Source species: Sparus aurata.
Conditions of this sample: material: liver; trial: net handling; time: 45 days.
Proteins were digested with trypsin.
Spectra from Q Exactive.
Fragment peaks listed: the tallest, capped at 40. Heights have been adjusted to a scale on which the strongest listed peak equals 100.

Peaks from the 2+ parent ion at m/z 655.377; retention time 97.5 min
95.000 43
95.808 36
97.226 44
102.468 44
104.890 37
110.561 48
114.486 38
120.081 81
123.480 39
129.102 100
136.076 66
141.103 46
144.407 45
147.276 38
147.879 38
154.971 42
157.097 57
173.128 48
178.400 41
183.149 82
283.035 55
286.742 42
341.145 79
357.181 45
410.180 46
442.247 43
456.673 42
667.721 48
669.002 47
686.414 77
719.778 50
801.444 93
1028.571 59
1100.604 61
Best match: LPANLDLEVVAR
Estimated probability: 0.90
Other candidates: -
Share of listed intensity explained: 17%; Bonds covered: 3 of 11; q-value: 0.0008; Species: Sparus aurata; Order not shown by the fragments: L1-A3, N4-L5, L7-R12
Matched peaks: y6 = 686.414 | y7 = 801.444 | y9 = 1028.571 | a2 = 183.149